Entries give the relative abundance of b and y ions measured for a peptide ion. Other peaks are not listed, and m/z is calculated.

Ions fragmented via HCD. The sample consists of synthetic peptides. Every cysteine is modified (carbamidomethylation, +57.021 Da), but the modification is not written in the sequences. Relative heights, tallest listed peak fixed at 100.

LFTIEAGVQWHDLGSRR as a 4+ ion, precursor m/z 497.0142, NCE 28
175.119 : 4 (y1),
261.160 : 15 (b2),
294.682 : 9 (y5(2+)),
362.207 : 4 (b3),
420.725 : 7 (y7(2+)),
437.562 : 3 (y11(3+)),
461.241 : 5 (y12(3+)),
475.274 : 1 (y4),
513.765 : 14 (y8(2+)),
541.950 : 5 (y14(3+)),
577.794 : 15 (y9(2+)),
588.358 : 4 (y5),
627.329 : 5 (y10(2+)),
655.839 : 24 (y11(2+)),
691.358 : 47 (y12(2+)),
755.879 : 100 (y13(2+)),
784.399 : 3 (b14(2+)),
812.421 : 11 (y14(2+)),
862.945 : 4 (y15(2+))

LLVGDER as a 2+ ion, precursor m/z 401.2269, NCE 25
175.119 : 3 (y1),
227.175 : 34 (b2),
288.143 : 4 (y5(2+)),
304.162 : 29 (y2),
419.188 : 2 (y3),
476.210 : 28 (y4),
575.278 : 100 (y5),
688.362 : 16 (y6)

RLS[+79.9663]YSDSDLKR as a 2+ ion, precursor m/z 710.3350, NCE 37
175.119 : 100 (y1),
270.192 : 17 (b2),
303.214 : 7 (y2),
416.298 : 90 (y3),
618.357 : 53 (y5),
820.416 : 8 (y7),
983.479 : 18 (y8)

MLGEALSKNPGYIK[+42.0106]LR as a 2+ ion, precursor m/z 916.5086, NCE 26
175.119 : 10 (y1),
245.132 : 4 (b2),
288.203 : 3 (y2),
302.153 : 3 (b3),
431.196 : 3 (b4),
458.309 : 5 (y3),
502.233 : 13 (b5),
571.393 : 4 (y4),
615.317 : 15 (b6),
665.896 : 3 (y11(2+)),
701.414 : 17 (y12(2+)),
702.349 : 5 (b7),
765.936 : 4 (y13(2+)),
791.477 : 4 (y6),
794.446 : 38 (y14(2+)),
830.444 : 19 (b8),
850.988 : 10 (y15(2+)),
888.530 : 100 (y7),
944.487 : 36 (b9),
1002.573 : 73 (y8),
1130.668 : 26 (y9),
1217.700 : 65 (y10),
1261.625 : 5 (b12),
1330.784 : 15 (y11),
1374.709 : 3 (b13),
1401.821 : 13 (y12),
1587.885 : 4 (y14)

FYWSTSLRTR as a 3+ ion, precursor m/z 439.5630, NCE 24
311.139 : 4 (b2),
367.219 : 1 (y6(2+)),
410.735 : 14 (y7(2+)),
503.775 : 100 (y8(2+)),
585.307 : 21 (y9(2+))

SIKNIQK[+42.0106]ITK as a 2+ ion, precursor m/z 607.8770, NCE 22
147.113 : 7 (y1),
201.123 : 7 (b2),
248.160 : 16 (y2),
329.218 : 6 (b3),
361.245 : 2 (y3),
427.758 : 4 (b7(2+)),
443.261 : 8 (b4),
484.300 : 1 (b8(2+)),
507.819 : 100 (y8(2+)),
531.350 : 8 (y4),
534.824 : 8 (b9(2+)),
556.345 : 11 (b5),
564.361 : 6 (y9(2+)),
659.409 : 14 (y5),
684.404 : 4 (b6),
772.493 : 12 (y6),
854.509 : 4 (b7),
886.536 : 51 (y7),
967.594 : 16 (b8),
1014.631 : 17 (y8),
1068.641 : 11 (b9)

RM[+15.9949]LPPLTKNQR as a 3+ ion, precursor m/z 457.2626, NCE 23
175.119 : 6 (y1),
257.644 : 54 (b4(2+)),
273.161 : 11 (y4(2+)),
303.178 : 5 (y2),
304.144 : 5 (b2),
306.170 : 43 (b5(2+)),
323.685 : 30 (y5(2+)),
362.712 : 9 (b6(2+)),
413.236 : 13 (b7(2+)),
417.228 : 100 (b3),
477.280 : 12 (y8(2+)),
514.281 : 8 (b4),
545.315 : 40 (y4),
646.363 : 79 (y5),
724.417 : 35 (b6),
759.447 : 18 (y6),
825.465 : 22 (b7),
856.500 : 16 (y7)

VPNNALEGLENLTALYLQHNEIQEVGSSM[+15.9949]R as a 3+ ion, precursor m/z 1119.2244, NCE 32
175.119 : 33 (y1),
197.128 : 49 (b2),
311.171 : 44 (b3),
409.186 : 20 (y3),
425.214 : 56 (b4),
496.251 : 100 (b5),
553.240 : 96 (y5),
609.336 : 56 (b6),
652.308 : 69 (y6),
701.823 : 62 (y12(2+)),
738.378 : 56 (b7),
781.351 : 33 (y7),
795.400 : 27 (b8),
822.394 : 31 (y14(2+)),
903.926 : 31 (y15(2+)),
908.484 : 24 (b9),
909.409 : 62 (y8),
960.468 : 18 (y16(2+)),
995.986 : 22 (y17(2+)),
1022.494 : 36 (y9),
1037.526 : 13 (b10),
1046.510 : 38 (y18(2+)),
1103.069 : 27 (b20(2+)),
1151.536 : 58 (y10),
1160.073 : 29 (y20(2+)),
1224.595 : 47 (y21(2+)),
1264.653 : 13 (b12),
1265.579 : 96 (y11),
1281.137 : 16 (y22(2+)),
1309.648 : 93 (y23(2+)),
1374.169 : 53 (y24(2+)),
1402.638 : 64 (y12),
1430.727 : 51 (b26(2+)),
1530.697 : 38 (y13),
1580.272 : 22 (y28(2+)),
1643.781 : 29 (y14),
1806.844 : 36 (y15),
1990.965 : 13 (y17)

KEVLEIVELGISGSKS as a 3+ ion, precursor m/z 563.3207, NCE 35
106.050 : 20 (y1),
234.145 : 20 (y2),
258.145 : 8 (b2),
289.661 : 3 (y6(2+)),
321.177 : 7 (y3),
356.716 : 3 (b6(2+)),
357.213 : 10 (b3),
374.714 : 4 (y8(2+)),
378.198 : 31 (y4),
406.250 : 7 (b7(2+)),
465.230 : 91 (y5),
470.297 : 11 (b4),
470.771 : 5 (b8(2+)),
527.313 : 2 (b9(2+)),
545.311 : 2 (y11(2+)),
578.314 : 24 (y6),
599.340 : 54 (b5),
635.336 : 100 (y7),
712.424 : 91 (b6),
748.420 : 32 (y8),
811.492 : 37 (b7),
877.463 : 24 (y9),
940.535 : 57 (b8),
976.531 : 6 (y10),
1053.619 : 3 (b9),
1110.641 : 15 (b10)